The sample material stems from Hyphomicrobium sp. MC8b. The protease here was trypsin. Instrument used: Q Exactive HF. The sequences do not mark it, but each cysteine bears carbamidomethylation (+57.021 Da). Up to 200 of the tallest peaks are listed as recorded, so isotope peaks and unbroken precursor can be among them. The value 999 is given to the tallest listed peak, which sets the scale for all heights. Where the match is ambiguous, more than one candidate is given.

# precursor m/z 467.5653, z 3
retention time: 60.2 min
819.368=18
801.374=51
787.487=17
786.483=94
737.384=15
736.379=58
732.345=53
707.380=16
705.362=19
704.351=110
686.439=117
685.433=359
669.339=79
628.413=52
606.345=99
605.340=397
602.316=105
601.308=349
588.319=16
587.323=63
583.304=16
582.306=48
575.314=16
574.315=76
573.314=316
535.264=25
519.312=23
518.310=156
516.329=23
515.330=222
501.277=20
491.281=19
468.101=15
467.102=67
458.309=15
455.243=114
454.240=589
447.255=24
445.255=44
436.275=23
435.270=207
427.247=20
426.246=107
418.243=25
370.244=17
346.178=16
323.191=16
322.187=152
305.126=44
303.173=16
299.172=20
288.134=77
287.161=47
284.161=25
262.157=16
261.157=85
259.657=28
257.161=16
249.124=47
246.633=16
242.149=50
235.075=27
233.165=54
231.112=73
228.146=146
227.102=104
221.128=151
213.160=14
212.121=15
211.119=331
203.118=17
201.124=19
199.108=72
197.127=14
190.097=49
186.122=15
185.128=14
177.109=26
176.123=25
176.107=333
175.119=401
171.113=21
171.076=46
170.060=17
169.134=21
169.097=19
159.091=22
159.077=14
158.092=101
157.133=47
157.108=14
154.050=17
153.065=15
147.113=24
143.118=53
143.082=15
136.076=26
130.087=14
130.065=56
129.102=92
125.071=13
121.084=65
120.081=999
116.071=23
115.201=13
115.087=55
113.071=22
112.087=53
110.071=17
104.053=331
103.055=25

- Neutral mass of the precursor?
  In daltons, 1399.674, from (m/z − 1.00728) × 3.

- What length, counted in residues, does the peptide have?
  A total of 11 residues.

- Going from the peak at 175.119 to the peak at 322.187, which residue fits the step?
  A residue mass of 147.068, that of phenylalanine (F), matches the observed gap of 147.068.

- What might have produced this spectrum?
  ARPEFMSM(ox)LFR - very strong

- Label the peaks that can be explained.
  104.053 is Imm-M; 112.087 is Imm-R-NH3; 120.081 is Imm-F; 121.084 is Imm-F 13C; 157.108 is y(1)-H2O; 158.092 is y(1)-NH3; 175.119 is y(1); 176.123 is y(1) 13C; 199.108 is PE-CO internal; 211.119 is b(2)-NH3; 212.121 is b(2)-NH3 13C; 227.102 is PE internal; 228.146 is b(2); 233.165 is LF-CO internal; 235.075 is SM(ox) internal; 261.157 is LF internal; 262.157 is LF internal 13C; 322.187 is y(2); 323.191 is y(2) 13C; 418.243 is y(3)-NH3; 426.246 is a(4); 427.247 is a(4) 13C; 435.270 is y(3); 436.275 is y(3) 13C; 454.240 is b(4); 455.243 is b(4) 13C; 518.310 is y(4)-CH4SO; 519.312 is y(4)-CH4SO 13C; 573.314 is a(5); 574.315 is a(5) 13C; 575.314 is a(5) 13C2; 582.306 is y(4); 583.304 is y(4) 13C; 601.308 is b(5); 602.316 is b(5) 13C; 605.340 is y(5)-CH4SO; 606.345 is y(5)-CH4SO 13C; 669.339 is y(5); 704.351 is a(6); 732.345 is b(6); 736.379 is y(6)-CH4SO; 737.384 is y(6)-CH4SO 13C; 801.374 is b(7)-H2O

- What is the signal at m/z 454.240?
  m/z 454.240: b(4), the first 4 residues (ARPE), charge 1+.

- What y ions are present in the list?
  y1, y2, y3, y4 and y5.

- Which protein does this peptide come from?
  Transcription termination/antitermination protein NusA (nusA, A0A1I7NTK1, Hyphomicrobium facile), residues 207 to 217.

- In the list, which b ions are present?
  b2, b4, b5 and b6.